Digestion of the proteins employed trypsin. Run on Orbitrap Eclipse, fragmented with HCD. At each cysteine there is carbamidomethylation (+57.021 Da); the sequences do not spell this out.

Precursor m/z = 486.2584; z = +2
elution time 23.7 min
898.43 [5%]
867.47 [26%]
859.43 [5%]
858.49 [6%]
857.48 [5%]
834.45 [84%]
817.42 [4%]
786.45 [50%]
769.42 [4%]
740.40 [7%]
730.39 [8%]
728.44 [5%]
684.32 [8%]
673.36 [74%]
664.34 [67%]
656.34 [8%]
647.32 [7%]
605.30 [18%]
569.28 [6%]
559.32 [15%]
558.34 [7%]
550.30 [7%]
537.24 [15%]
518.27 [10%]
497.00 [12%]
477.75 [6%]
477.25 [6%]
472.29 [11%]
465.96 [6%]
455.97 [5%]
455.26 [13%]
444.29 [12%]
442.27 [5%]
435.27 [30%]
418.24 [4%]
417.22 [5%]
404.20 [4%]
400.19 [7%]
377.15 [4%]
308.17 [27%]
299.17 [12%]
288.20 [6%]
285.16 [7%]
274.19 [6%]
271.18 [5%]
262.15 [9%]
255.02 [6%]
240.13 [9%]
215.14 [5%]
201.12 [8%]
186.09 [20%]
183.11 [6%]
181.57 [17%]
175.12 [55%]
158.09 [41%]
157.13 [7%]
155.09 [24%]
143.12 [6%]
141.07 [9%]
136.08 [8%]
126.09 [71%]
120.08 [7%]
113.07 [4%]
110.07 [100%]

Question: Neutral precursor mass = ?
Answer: Multiplying (m/z − 1.00728) by 2 gives a neutral mass of 970.502 Da.

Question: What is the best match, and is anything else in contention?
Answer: HK(+42.01)NDFLR
Est. probability: 0.99

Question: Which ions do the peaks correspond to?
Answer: 175.12 y1, 288.20 y2, 435.27 y3, 550.30 y4, 664.34 y5, 834.45 y6, 308.17 b2, 537.24 b4, 684.32 b5, 158.09 y1-NH3, 271.18 y2-NH3, 418.24 y3-NH3, 647.32 y5-NH3, 817.42 y6-NH3, 404.20 b3-H2O, 477.25 precursor-H2O(2+), 477.75 precursor-NH3(2+), 285.16 int(K(+42.01)N), 377.15 int(NDF), 400.19 int(K(+42.01)ND), 110.07 immonium H, 120.08 immonium F, 126.09 immonium K(ac)-NH3, 143.12 immonium K(ac)

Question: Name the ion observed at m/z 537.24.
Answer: The peak at m/z 537.24 belongs to b4, i.e. the first 4 residues (HKND), charge 1+.

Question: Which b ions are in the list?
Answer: b2, b4 and b5.

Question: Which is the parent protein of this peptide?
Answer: Lysophospholipase NTE1 (NTE1, Q04958), residues 1355 to 1361.

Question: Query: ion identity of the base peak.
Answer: The signal at m/z 110.07 corresponds to immonium H, namely the immonium ion of histidine.